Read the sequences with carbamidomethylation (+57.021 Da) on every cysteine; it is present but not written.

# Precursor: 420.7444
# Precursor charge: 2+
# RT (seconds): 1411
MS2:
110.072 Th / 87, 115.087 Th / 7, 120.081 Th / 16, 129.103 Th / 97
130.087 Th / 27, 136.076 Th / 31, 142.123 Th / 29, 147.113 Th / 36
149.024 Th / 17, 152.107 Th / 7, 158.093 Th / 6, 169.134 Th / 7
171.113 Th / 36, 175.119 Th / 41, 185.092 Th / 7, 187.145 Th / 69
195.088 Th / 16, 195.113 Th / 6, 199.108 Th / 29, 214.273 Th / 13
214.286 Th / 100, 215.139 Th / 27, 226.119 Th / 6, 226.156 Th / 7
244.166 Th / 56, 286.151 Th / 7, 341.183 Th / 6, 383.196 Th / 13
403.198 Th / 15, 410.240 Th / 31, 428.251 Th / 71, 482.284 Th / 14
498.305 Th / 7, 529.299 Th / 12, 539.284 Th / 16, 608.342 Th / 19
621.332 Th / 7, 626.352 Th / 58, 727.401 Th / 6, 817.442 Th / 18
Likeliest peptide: ITPTPSPK - secure
Modified residues: none
Chemical formula: C38H65N9O12
Theoretical neutral mass: 839.4753 Da
Mass error: -1.2 ppm
Share of listed intensity explained: 49%
Cleavages seen: 6 of 7
From protein: Protein phosphatase 1 regulatory subunit 12C (PPP1R12C, Q9BZL4)
Organism: Homo sapiens
Neutral mass: 839.474 Da
Order not shown by the fragments: P5-S6
Peak assignments:
  129.103 y1-H2O
  130.087 y1-NH3
  147.113 y1
  187.145 a2
  215.139 b2
  226.156 y2-H2O
  244.166 y2
  383.196 PTPS internal
  410.240 y4-H2O
  428.251 y4
  529.299 y5
  608.342 y6-H2O
  626.352 y6
  727.401 y7

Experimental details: Sample details: material: SDS-PAGE gel band of immunoprecipitate; treatment: immunoprecipitation with monoclonal antibody; extract: antibody pull-down, in-gel digest. The proteins underwent trypsin digestion. Spectra were acquired by HCD fragmentation.